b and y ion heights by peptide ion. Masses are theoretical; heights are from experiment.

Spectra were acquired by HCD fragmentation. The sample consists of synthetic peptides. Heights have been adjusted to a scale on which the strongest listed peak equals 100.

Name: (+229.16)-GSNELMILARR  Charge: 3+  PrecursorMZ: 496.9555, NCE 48
175.119 100 y1
201.632 1 y3++
258.174 4 y4++
287.192 15 b1
314.716 4 y5++
331.220 14 y2
374.224 29 b2
380.237 3 y6++
402.257 6 y3
436.779 2 y7++
488.267 82 b3
515.341 7 y4
617.309 94 b4
628.425 5 y5
730.393 20 b5
759.466 4 y6
861.434 6 b6
974.518 1 b7

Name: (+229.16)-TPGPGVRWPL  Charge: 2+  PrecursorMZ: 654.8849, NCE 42
132.102 1 y1
229.155 54 y2
331.218 96 b1
412.742 4 y7++
415.234 6 y3
447.772 56 b7++
485.292 27 b3
489.780 3 y9++
540.811 3 b8++
571.335 9 y4
639.366 32 b5
670.404 3 y5
727.425 7 y6
738.435 14 b6
824.478 14 y7
881.499 21 y8
894.536 3 b7
978.552 100 y9
1080.615 6 b8

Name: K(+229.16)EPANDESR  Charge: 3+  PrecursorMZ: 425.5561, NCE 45
175.119 100 y1
262.151 85 y2
391.194 57 y3
487.308 96 b2
506.221 25 y4
620.263 22 y5
691.301 19 y6

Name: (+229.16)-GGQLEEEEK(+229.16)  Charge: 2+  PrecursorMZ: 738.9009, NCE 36
287.192 22 b1
376.276 100 y1
472.272 93 b3
505.318 67 y2
585.356 30 b4
634.361 67 y3
714.398 56 b5
763.404 56 y4
843.441 74 b6
892.446 26 y5
972.484 70 b7
1005.530 30 y6
1101.526 56 b8

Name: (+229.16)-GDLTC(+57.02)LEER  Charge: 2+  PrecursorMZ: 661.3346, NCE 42
175.119 100 y1
287.192 9 b1
304.162 80 y2
402.219 72 b2
433.204 4 y3
515.303 22 b3
546.288 5 y4
616.350 25 b4
706.319 4 y5
776.381 23 b5
807.367 4 y6
889.465 6 b6
920.451 15 y7
1018.508 6 b7
1035.478 2 y8
1147.550 3 b8

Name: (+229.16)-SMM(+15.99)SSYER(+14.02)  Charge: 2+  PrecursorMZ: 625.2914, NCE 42
189.135 100 y1
317.202 29 b1
318.177 4 y2
328.156 2 y5++
448.243 25 b2
481.241 6 y3
568.273 18 y4
595.278 5 b3
655.305 19 y5
682.310 5 b4
769.342 22 b5
932.406 2 b6

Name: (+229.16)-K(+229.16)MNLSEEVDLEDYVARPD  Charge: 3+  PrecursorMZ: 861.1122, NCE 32
231.098 13 y2
294.218 3 b1++
359.738 4 b2++
387.199 4 y3
416.759 20 b3++
458.236 10 y4
473.301 18 b4++
516.817 20 b5++
557.304 7 y5
581.339 38 b6++
587.428 4 b1
645.860 80 b7++
695.394 37 b8++
718.469 2 b2
720.367 40 y6
752.908 100 b9++
809.450 14 b10++
835.394 18 y7
873.971 11 b11++
931.484 37 b12++
945.596 2 b4
964.437 18 y8
1013.016 7 b13++
1062.550 3 b14++
1077.521 22 y9
1098.069 2 b15++
1161.670 3 b6
1176.120 3 b16++
1192.548 28 y10
1290.713 3 b7
1291.616 10 y11
1420.659 5 y12
1549.702 3 y13
1636.734 3 y14

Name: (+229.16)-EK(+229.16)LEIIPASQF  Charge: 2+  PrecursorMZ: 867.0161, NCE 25
294.145 6 y2
359.213 2 b1
381.177 7 y3
536.344 14 b5++
549.267 100 y5
592.886 74 b6++
641.413 9 b7++
662.351 9 y6
676.931 27 b8++
716.471 2 b2
720.447 26 b9++
784.477 52 b10++
829.555 3 b3
958.597 4 b4
1071.681 16 b5
1184.766 81 b6
1352.855 5 b8
1439.887 3 b9

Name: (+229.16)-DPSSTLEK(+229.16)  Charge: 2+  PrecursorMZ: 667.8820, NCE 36
345.197 100 b1
376.276 26 y1
442.250 2 b2
495.787 7 y7++
505.318 19 y2
529.282 2 b3
616.314 6 b4
618.402 8 y3
717.362 8 b5
719.450 10 y4
806.482 8 y5
830.446 8 b6
893.514 7 y6
959.488 14 b7
990.567 95 y7